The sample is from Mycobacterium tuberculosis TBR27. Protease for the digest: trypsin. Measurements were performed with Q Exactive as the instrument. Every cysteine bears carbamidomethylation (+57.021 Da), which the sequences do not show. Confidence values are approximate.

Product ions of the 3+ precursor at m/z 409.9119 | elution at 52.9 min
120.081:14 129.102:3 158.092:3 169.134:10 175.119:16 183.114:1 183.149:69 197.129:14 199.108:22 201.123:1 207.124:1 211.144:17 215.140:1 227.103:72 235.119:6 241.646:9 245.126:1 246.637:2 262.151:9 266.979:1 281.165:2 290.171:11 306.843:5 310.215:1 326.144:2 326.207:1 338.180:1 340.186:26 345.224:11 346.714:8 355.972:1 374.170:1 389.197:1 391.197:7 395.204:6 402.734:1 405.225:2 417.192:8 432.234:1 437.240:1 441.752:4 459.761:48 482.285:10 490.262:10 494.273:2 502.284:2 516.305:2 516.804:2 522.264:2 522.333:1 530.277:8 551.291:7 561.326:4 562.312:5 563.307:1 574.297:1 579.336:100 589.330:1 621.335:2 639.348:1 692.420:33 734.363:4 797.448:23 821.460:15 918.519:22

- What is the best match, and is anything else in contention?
  VPLPELPHGLR - 99%

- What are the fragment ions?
  175.119 -> y1 +R, 345.224 -> y3 +GL, 482.285 -> y4 +H, 241.646 -> y4^2, 579.336 -> y5 +P, 290.171 -> y5^2, 692.420 -> y6 +L, 346.714 -> y6^2, 821.460 -> y7 +E, 918.519 -> y8 +P, 459.761 -> y8^2, 306.843 -> y8^3, 516.305 -> y9^2 +L, 197.129 -> b2 +VP, 310.215 -> b3 +L, 158.092 -> y1-NH3, 562.312 -> y5-NH3, 169.134 -> a2, 183.149 -> int(PL-CO), 199.108 -> int(PE-CO), 207.124 -> int(PH-CO), 211.144 -> int(PL), 227.103 -> int(PE), 235.119 -> int(PH), 340.186 -> int(LPE), 405.225 -> int(LPHG), 437.240 -> int(PLPE), 574.297 -> int(PELPH), 516.804 -> y9^2+i, 563.307 -> y5-NH3+i